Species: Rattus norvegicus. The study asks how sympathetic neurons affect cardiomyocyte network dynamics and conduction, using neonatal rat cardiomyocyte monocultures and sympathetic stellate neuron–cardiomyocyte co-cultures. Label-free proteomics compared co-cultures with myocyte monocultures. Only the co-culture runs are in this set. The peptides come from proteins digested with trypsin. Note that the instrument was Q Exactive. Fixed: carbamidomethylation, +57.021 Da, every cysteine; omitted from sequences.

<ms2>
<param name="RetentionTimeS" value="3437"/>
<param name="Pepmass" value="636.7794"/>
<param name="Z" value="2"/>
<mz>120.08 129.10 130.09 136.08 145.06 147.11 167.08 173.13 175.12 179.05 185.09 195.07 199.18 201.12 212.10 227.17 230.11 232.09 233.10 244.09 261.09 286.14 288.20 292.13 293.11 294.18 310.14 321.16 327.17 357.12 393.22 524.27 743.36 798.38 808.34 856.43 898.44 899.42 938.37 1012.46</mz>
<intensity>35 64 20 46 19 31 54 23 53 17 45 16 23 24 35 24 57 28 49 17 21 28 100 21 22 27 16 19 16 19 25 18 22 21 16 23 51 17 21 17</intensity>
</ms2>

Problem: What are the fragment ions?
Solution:
m/z 147.11: y1 +K
m/z 294.18: y2 +F
m/z 524.27: y4 +TE
m/z 898.44: y7 +PNY
m/z 1012.46: y8 +N
m/z 261.09: b2 +EM
m/z 129.10: y1-H2O
m/z 130.09: y1-NH3
m/z 357.12: b3-H2O
m/z 233.10: a2
m/z 120.08: imm F
m/z 136.08: imm Y

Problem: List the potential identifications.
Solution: EMNPNYTEFK
Confidence in the match: 99%

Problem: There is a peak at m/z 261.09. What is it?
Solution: The ion observed at m/z 261.09 is b2. It represents the first 2 residues (EM), charge 1+.

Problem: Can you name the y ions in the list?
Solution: y1, y2, y4, y7 and y8.